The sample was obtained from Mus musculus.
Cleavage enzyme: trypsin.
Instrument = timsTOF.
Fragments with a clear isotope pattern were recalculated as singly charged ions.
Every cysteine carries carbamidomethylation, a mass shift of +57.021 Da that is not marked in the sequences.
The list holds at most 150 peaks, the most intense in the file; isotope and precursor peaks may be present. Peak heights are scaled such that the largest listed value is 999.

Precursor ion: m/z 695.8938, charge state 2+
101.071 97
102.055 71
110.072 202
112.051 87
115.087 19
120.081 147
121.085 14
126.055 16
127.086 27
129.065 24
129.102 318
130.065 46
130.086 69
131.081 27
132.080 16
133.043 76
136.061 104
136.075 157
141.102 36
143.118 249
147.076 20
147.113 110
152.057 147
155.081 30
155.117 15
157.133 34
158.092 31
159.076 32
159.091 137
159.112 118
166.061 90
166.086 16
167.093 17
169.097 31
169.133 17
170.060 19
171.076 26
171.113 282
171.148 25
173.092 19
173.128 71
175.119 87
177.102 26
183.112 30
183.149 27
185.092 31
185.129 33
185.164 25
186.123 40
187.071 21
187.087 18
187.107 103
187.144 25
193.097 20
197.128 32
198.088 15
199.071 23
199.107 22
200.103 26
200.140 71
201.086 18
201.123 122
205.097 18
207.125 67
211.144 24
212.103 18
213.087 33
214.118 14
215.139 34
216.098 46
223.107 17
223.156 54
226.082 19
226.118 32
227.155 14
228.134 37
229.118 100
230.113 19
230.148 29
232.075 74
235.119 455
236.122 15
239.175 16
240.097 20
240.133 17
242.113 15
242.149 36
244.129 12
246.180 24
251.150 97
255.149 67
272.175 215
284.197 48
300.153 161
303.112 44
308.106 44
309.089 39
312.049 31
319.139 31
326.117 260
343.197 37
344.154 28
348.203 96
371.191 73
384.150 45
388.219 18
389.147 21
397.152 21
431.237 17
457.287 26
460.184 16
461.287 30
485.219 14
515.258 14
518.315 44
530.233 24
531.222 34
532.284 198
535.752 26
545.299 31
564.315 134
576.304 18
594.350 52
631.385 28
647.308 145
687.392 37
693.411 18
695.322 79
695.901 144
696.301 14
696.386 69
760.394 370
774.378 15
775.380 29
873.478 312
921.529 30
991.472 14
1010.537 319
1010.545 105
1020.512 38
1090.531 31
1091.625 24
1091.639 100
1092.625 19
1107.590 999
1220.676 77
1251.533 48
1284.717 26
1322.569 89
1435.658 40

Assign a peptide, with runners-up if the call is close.
AVLPHILDTGAAGR
Probability: 99%
Runners-up: none in contention

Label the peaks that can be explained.
175.12 -> y1 | 431.24 -> y5 | 532.28 -> y6 | 647.31 -> y7 | 760.39 -> y8 | 873.48 -> y9 | 1010.54 -> y10 | 1107.59 -> y11 | 1220.68 -> y12 | 171.11 -> b2 | 284.20 -> b3 | 158.09 -> y1-NH3 | 515.26 -> y6-NH3 | 143.12 -> a2 | 200.10 -> int(GAA) | 212.10 -> int(TGA-H2O) | 230.11 -> int(TGA) | 348.20 -> int(LPH) | 461.29 -> int(LPHI) | 110.07 -> H immonium

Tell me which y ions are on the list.
y1, y5, y6, y7, y8, y9, y10, y11 and y12.

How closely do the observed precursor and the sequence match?
From the calculated m/z, 695.8937, an error of +0.1 ppm follows.

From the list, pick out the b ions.
b2 and b3.